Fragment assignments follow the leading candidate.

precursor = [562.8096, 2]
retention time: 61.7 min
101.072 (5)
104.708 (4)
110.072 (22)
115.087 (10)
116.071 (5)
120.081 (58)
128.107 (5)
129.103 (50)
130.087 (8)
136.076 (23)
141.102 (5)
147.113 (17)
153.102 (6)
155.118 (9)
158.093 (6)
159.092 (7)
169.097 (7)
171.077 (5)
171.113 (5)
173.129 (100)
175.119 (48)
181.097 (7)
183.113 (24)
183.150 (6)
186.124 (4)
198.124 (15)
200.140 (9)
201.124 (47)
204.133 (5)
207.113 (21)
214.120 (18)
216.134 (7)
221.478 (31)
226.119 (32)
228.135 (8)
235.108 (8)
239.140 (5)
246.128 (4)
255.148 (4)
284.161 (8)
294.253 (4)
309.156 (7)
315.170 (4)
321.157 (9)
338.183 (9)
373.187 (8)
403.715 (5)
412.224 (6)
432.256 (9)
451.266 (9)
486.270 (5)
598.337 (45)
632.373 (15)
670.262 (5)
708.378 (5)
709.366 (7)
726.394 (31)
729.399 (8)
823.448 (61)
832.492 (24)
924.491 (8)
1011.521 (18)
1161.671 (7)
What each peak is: immonium Q 101.072; immonium F 120.081; immonium Y 136.076; y1-NH3 158.093; a2 173.129; y1 175.119; b2-H2O 183.113; internal PQ-CO 198.124; b2 201.124; internal PQ 226.119; b3-H2O 284.161; y2-NH3 321.157; y2 338.183; internal PQF 373.187; y6-NH3^2+ 403.715; y6^2+ 412.224; y3 451.266; internal PQFL 486.270; y4 598.337; y5-NH3 709.366; y5 726.394; y6 823.448; y7 924.491; y8 1011.521
Proposed sequence: LSTPQFLYR
Match probability: 99%
PTMs: none; Precursor mass error: +1.8 ppm; Backbone bonds with an ion: 8 of 8; Source protein: Derlin-1 (DERL1, Q9BUN8); Residues: 200-208; Taxon: Homo sapiens; Neutral mass: 1123.605 Da

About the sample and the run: The sample was taken from Homo sapiens. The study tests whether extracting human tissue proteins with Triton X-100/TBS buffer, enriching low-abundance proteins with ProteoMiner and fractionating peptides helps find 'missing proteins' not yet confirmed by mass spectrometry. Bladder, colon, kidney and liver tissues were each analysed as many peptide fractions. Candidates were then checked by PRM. Sample conditions: material: colon tissue; method: LC-MS/MS, Q Exactive HF. Precursors were fragmented using HCD.